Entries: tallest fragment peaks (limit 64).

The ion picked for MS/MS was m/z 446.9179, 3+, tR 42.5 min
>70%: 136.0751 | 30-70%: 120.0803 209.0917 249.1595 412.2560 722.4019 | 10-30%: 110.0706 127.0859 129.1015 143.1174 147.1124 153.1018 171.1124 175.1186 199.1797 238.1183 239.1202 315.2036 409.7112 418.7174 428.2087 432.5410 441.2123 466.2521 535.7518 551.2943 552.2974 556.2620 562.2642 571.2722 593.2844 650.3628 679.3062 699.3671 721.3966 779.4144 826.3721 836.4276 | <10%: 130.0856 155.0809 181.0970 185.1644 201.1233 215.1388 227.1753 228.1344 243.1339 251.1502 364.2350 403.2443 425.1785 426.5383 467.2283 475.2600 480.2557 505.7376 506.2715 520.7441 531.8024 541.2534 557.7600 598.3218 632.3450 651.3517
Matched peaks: 147.1124 -> y1, 315.2036 -> y3, 412.2560 -> y4, 598.3218 -> y6, 699.3671 -> y7, 836.4276 -> y8, 418.7174 -> y8(2+), 475.2600 -> y9(2+), 531.8024 -> y10(2+), 129.1015 -> y1-H2O, 130.0856 -> y1-NH3, 201.1233 -> y2-NH3, 409.7112 -> y8-H2O(2+), 466.2521 -> y9-H2O(2+), 552.2974 -> b10-H2O(2+), 249.1595 -> a2, 364.2350 -> internal LLH, 425.1785 -> internal HTGE, 110.0706 -> Imm-H, 136.0751 -> Imm-Y
Interpretation: YLLLHTGEPPAK
How sure: 0.99
Lower-ranked matches: n/a
Elemental formula: C63H99N15O17
Theoretical neutral mass: 1337.7343 Da
Mass error: -1.8 ppm
Matched intensity: 40%
Cleavages seen: 8 of 11
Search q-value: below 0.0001
From protein: AAA family protein (TGME49_211690, S8GHS9)
Order not fixed by the main ion series: Y1-L2, G7-E8, P10-A11

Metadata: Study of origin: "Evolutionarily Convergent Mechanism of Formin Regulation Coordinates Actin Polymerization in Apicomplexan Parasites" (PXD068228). Sampled organism(s): Toxoplasma gondii ME49. Recorded for this sample: strain: ME49; extract: in-gel tryptic digest. Protease for the digest: trypsin. Spectra from Orbitrap Eclipse.